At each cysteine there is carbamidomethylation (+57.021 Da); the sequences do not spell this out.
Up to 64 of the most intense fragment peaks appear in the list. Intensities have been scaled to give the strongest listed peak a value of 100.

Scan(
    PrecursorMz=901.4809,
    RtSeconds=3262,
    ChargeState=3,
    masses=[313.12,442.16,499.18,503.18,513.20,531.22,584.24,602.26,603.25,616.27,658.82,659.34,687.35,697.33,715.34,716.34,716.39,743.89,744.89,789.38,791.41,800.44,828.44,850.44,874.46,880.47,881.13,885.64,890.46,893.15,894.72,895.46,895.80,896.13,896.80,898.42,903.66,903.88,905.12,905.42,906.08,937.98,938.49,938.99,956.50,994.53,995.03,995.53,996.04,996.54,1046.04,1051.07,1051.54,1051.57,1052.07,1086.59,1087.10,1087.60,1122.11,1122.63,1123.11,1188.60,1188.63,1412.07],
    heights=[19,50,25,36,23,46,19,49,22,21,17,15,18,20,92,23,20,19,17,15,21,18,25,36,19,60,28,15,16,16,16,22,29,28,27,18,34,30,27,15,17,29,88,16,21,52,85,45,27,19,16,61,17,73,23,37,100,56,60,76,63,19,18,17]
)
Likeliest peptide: VGSSEAALLQM[Oxidation]LGIKPFFYGM[Oxidation]AIVK (probable)
Modifications: oxidation on M11 and oxidation on M21 | Elemental formula: C125H200N28O34S2 | Backbone bonds with an ion: 10 of 24 | Neutral mass: 2701.421 Da | Stretches of unproven order: V1-E5, M11-L12, G13-I14, P16-F17, F18-K25
Identified fragments: 313.12 (b4-H2O), 442.16 (b5-H2O), 513.20 (b6-H2O), 531.22 (b6), 584.24 (b7-H2O), 602.26 (b7), 603.25 (b7 isotope), 616.27 (y6-H2O), 658.82 (y11^2), 687.35 (a8), 697.33 (b8-H2O), 715.34 (b8 or y12^2), 743.89 (y13^2), 800.44 (y14^2 or a9), 828.44 (b9), 874.46 (y15^2), 880.47 (b17^2), 895.80 (prec-H2O^3), 937.98 (y16^2), 956.50 (b10), 995.03 (y17^2), 1051.57 (y18^2), 1087.10 (y19^2), 1122.11 (y20^2), 1188.60 (y10)

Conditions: The origin of the sample is Euglena gracilis. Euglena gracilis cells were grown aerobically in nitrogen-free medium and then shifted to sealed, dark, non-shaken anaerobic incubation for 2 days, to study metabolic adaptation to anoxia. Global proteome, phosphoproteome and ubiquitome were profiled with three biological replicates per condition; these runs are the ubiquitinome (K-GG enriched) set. Sample conditions: strain: NIES-48; material: cells; treatment: aerobic; medium: nitrogen-free modified Cramer-Myers medium pH 3.5; extract: K-epsilon-GG ubiquitin remnant peptide enrichment; method: timsTOF HT, 60 min gradient, DDA. The peptides result from digestion with trypsin. Expect fragment mass errors of up to 0.5 m/z.